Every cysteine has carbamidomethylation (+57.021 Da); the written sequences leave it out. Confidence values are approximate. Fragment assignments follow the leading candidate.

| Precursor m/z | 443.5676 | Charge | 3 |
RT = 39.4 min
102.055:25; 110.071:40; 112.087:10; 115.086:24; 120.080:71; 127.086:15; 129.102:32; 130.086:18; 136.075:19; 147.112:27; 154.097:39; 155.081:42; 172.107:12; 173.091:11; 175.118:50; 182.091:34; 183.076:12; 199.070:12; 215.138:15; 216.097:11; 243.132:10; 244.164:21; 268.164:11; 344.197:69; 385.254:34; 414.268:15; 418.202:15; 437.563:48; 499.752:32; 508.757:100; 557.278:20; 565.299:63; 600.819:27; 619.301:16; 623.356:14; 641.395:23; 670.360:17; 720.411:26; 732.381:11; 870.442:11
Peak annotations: 175.118 [y1]; 418.202 [y3]; 344.197 [y5 2+]; 508.757 [y8 2+]; 565.299 [y9 2+]; 600.819 [y10 2+]; 557.278 [y4-NH3]; 670.360 [y5-NH3]; 870.442 [y7-NH3]; 499.752 [y8-H2O 2+]; 182.091 [b2-H2O]; 183.076 [b2-NH3]; 172.107 [a2]; 437.563 [parent-H2O 3+]; 215.138 [internal IE-CO]; 243.132 [internal IE]; 102.055 [E immonium]; 112.087 [R-NH3 immonium]
Putative IDs:
1. QAIEAEIRNER (confidence 99%)
Modified residues: none; Molecular formula: C54H93N19O20; Calculated mass: 1327.6844 Da; Intensity explained: 52%; Backbone bonds with an ion: 6 of 10; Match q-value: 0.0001; Protein match: VCP (MEDL_2453, A0A8S3PVZ6); Organism: Mytilus edulis; Observed mass: 1327.681 Da; Residues whose order the peaks leave open: E4-E6, I7-R8, N9-E10

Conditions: The sample was prepared from Mytilus edulis. Protease for the digest: trypsin. These spectra were measured on Q Exactive.